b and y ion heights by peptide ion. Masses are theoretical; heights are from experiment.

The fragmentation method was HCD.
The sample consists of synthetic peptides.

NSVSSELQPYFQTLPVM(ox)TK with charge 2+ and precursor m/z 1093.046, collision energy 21
147.113	1	y1
202.082	2	b2
248.160	3	y2
301.151	6	b3
388.183	5	b4
395.196	5	y3
591.317	73	y5
604.257	9	b6
704.401	7	y6
717.341	16	b7
805.449	6	y7
845.400	43	b8
933.507	9	y8
942.453	2	b9
942.974	5	y16++
992.508	2	y17++
1080.576	4	y9
1105.516	3	b10
1252.584	5	b11
1340.692	100	y11
1380.643	4	b12
1468.750	16	y12
1581.834	7	y13
1594.775	15	b14
1797.909	2	y15

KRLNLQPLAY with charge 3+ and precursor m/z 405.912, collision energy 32
182.081	100	y1
253.118	16	y2
256.669	1	b4++
285.203	1	b2
313.211	5	b5++
377.240	24	b6++
398.287	1	b3
425.767	28	b7++
482.309	5	b8++
512.330	4	b4
517.827	1	b9++
625.414	6	b5
704.398	1	y6
753.473	35	b6
963.610	1	b8

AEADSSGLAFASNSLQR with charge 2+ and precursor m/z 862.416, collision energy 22
175.119	18	y1
201.087	14	b2
272.124	5	b3
303.178	15	y2
387.151	16	b4
416.262	8	y3
474.183	10	b5
503.294	11	y4
561.215	6	b6
617.337	19	y5
618.237	9	b7
669.344	5	y13++
704.369	57	y6
726.857	7	y14++
731.321	41	b8
762.376	29	y15++
775.406	75	y7
802.358	49	b9
826.897	2	y16++
922.474	100	y8
949.426	26	b10
993.511	92	y9
1020.463	23	b11
1106.595	15	y10
1107.495	6	b12
1163.617	50	y11
1221.538	3	b13
1250.649	19	y12
1308.570	3	b14
1337.681	14	y13
1452.708	4	y14
1523.745	2	y15
1549.713	5	b16

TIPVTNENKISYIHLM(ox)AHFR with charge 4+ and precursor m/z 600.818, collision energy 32
175.119	10	y1
215.139	35	b2
322.187	5	y2
395.705	5	y6++
459.246	6	y3
464.235	22	y7++
511.278	2	y12+++
520.777	6	y8++
530.283	11	y4
592.307	3	y14+++
602.308	3	y9++
645.824	29	y10++
664.004	55	y16+++
677.319	18	y5
697.026	23	y17+++
702.366	31	y11++
729.377	100	y18+++
755.393	2	b7
766.414	8	y12++
790.403	18	y6
823.435	7	y13++
927.462	19	y7
944.978	4	y15++
995.502	16	y16++
1040.546	2	y8
1290.641	2	y10

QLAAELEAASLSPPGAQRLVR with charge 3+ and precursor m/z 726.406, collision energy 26
175.119	6	y1
242.150	37	b2
313.187	24	b3
384.224	7	b4
497.301	30	y9++
513.267	7	b5
540.817	32	y10++
597.359	13	y11++
626.351	3	b6
640.875	43	y12++
676.394	52	y13++
711.912	82	y14++
755.393	3	b7
776.434	95	y15++
832.976	77	y16++
897.497	52	y17++
933.016	47	y18++
968.534	100	y19++
1025.076	8	y20++

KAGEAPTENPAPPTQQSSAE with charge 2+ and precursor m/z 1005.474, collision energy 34
148.060	5	y1
200.139	2	b2
219.098	7	y2
257.161	1	b3
306.130	2	y3
386.203	4	b4
393.162	2	y4
457.241	17	b5
498.243	1	b10++
521.220	4	y5
533.762	1	b11++
554.293	6	b6
582.288	2	b12++
649.279	2	y6
655.341	3	b7
745.368	1	b15++
750.326	1	y7
784.384	10	b8
809.397	3	b16++
847.379	8	y8
896.429	1	b18++
898.427	20	b9
944.432	100	y9
995.479	4	b10
1015.469	1	y10
1066.516	50	b11
1112.522	3	y11
1163.569	3	b12
1361.670	1	b14
1489.728	1	b15

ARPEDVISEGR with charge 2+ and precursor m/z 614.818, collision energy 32
175.119	21	y1
228.146	68	b2
232.140	92	y2
334.672	1	b6++
361.183	3	y3
434.730	1	b8++
448.215	11	y4
454.241	13	b4
501.249	51	y9++
561.299	12	y5
569.268	66	b5
579.299	5	y10++
660.367	65	y6
668.336	15	b6
775.394	22	y7
781.420	16	b7
868.452	7	b8
904.437	7	y8
997.495	38	b9
1001.490	100	y9
1054.516	8	b10

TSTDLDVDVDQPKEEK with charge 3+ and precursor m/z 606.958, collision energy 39
147.113	23	y1
189.087	80	b2
276.155	21	y2
290.135	1	b3
315.676	3	y5++
379.706	1	y6++
405.198	22	y3
437.219	4	y7++
486.753	5	y8++
518.246	1	b5
533.293	15	y4
544.267	8	y9++
593.801	4	y10++
630.346	100	y5
633.273	1	b6
651.315	3	y11++
707.857	1	y12++
758.404	9	y6
765.370	1	y13++
873.431	23	y7
972.500	14	y8
1087.527	24	y9
1186.595	6	y10
1301.622	6	y11
1414.706	1	y12

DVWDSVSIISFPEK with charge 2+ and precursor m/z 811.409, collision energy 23
147.113	6	y1
215.103	21	b2
276.155	3	y2
373.208	73	y3
401.182	17	b3
510.292	2	y9++
516.209	20	b4
520.277	46	y4
603.241	21	b5
607.309	55	y5
702.309	15	b6
704.361	91	y12++
720.393	48	y6
789.341	11	b7
833.477	22	y7
902.425	6	b8
920.509	100	y8
1015.509	18	b9
1019.577	25	y9
1102.542	9	b10
1106.609	39	y10
1221.636	40	y11
1249.610	2	b11
1407.715	16	y12

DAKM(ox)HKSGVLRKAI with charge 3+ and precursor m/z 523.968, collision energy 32
132.102	16	y1
187.071	20	b2
203.139	7	y2
315.166	11	b3
364.181	100	b6++
407.697	24	b7++
422.274	23	y8++
485.742	8	b9++
554.851	40	y10++
599.261	19	b5
600.419	32	y5
628.369	59	y11++
684.382	11	b12++
692.416	40	y12++
719.901	14	b13++
756.509	42	y7
843.541	100	y8
971.636	7	y9

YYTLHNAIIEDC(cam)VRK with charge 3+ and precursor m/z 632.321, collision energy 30
147.113	18	y1
281.660	9	y4++
303.214	8	y2
327.134	27	b2
339.174	9	y5++
396.687	6	b6++
402.282	4	y3
403.695	9	y6++
428.182	12	b3
432.206	22	b7++
460.237	23	y7++
488.748	6	b8++
516.779	3	y8++
562.313	34	y4
609.319	12	y10++
609.811	8	b10++
677.340	47	y5
677.848	76	y11++
734.390	24	y12++
784.914	100	y13++
792.367	12	b6
806.383	92	y6
863.405	50	b7
866.446	29	y14++
874.925	4	b14++
919.467	85	y7
976.489	42	b8
1032.551	18	y8
1089.573	7	b9
1103.588	16	y9
1217.631	21	y10

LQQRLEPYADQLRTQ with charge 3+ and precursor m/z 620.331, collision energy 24
147.076	10	y1
242.150	31	b2
248.124	12	y2
263.658	2	b4++
320.200	2	b5++
323.188	6	y5++
370.208	2	b3
380.701	10	y6++
384.722	44	b6++
404.225	33	y3
416.220	10	y7++
433.248	48	b7++
497.751	1	y8++
514.780	34	b8++
517.309	51	y4
526.310	5	b4
546.278	100	y9++
550.298	51	b9++
607.812	15	b10++
610.799	3	y10++
639.394	9	b5
645.368	31	y5
671.841	16	b11++
728.383	5	b12++
745.392	6	y12++
760.395	76	y6
768.436	100	b6
806.434	19	b13++
809.421	55	y13++
831.432	61	y7
856.958	9	b14++
873.450	10	y14++
994.495	13	y8
1028.552	17	b8
1091.548	29	y9
1099.589	10	b9
1214.616	5	b10
1342.675	1	b11